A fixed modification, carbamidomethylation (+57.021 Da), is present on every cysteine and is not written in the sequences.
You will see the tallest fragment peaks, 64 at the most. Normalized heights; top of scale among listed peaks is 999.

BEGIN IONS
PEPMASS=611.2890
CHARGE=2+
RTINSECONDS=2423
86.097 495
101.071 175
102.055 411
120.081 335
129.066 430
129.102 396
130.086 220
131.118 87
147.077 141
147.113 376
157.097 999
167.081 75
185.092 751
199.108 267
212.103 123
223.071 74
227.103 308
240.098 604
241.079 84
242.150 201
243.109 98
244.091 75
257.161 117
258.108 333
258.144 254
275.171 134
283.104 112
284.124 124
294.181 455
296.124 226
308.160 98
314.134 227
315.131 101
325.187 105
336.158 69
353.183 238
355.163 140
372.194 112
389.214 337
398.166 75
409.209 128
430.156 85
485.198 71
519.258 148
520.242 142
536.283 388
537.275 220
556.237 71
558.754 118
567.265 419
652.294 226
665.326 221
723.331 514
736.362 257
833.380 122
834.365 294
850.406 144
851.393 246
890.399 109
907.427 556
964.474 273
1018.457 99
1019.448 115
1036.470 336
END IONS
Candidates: {"EQLQADQDFK": 0.99}
Mass error: -3.2 ppm; Matched intensity: 42%; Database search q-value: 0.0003; From protein: Trigger factor (tig, D8DZV9); Location: 293-302; Residues the ladder does not order: E1-Q2, D6-Q7
Fragment annotation:
mz,ion
86.097,L/I immonium
101.071,Q immonium
102.055,a1
120.081,F immonium
129.102,y1-H2O
130.086,y1-NH3
147.113,y1
240.098,b2-H2O
241.079,b2-NH3
258.108,b2
294.181,y2
315.131,int. QAD
353.183,b3-H2O
409.209,y3
430.156,int. ADQD
519.258,y4-H2O
520.242,y4-NH3
652.294,y5
723.331,y6
833.380,y7-H2O
834.365,y7-NH3
851.393,y7
964.474,y8

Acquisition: The sample originates from Segatella baroniae B14. Recorded for this sample: strain: B14; material: cells; medium: M2-B. Peptides were produced with trypsin as the protease. Fragment spectra were generated by HCD and measured on Q Exactive HF.